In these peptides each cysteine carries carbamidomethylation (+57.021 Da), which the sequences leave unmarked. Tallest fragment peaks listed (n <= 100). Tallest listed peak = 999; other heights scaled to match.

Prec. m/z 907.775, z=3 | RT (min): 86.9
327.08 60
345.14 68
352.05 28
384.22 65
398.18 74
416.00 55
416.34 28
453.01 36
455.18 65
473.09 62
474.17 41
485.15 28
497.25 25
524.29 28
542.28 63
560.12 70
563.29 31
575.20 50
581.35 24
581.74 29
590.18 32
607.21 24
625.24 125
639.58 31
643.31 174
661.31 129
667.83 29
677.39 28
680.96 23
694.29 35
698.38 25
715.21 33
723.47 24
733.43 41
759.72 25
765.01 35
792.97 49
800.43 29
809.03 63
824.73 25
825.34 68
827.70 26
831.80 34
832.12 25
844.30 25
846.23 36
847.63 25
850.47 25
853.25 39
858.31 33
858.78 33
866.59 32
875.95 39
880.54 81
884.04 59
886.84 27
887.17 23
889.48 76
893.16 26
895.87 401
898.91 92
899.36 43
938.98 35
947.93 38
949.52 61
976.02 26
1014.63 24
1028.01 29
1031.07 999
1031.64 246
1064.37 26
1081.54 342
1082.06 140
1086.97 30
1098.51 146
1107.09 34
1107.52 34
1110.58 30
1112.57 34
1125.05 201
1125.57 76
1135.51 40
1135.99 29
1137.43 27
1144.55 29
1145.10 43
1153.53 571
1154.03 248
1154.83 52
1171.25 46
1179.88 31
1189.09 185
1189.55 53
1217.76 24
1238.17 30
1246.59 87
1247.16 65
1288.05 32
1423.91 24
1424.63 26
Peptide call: ASADAGSTPSSVNALNDVDTMEVTIKK
Posterior probability: 99%
Other contenders: none found
Mods: none
Chemical formula: C112H189N31O45S
Cleavages seen: 8 of 26
Protein match: Eukaryotic translation initiation factor 3 subunit F (AB1Y20_007574, A0AB34IVL8)
Residues: 180-206
Neutral mass: 2720.303 Da
Stretches of unproven order: A1-A3, P9-S11, V12-D19, T20-K27
Fragment matches: 345.14 b4, 473.09 b6, 560.12 b7, 643.31 b8-H2O, 661.31 b8, 895.87 y16^2, 949.52 y8, 1031.07 y19^2, 1081.54 y20^2, 1125.05 y21^2, 1153.53 y22^2, 1189.09 y23^2, 1246.59 y24^2

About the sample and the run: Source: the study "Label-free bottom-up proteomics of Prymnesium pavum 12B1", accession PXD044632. In terms of species, the sample is from Prymnesium parvum. Experimental condition: strain: 12B1; material: lyophilized cell pellet; extract: tryptic peptides (urea/SDS lysate). The enzyme used for digestion was trypsin. MS instrument: Orbitrap Fusion | fragmentation: CID. Fragment m/z values are accurate only to about 0.5.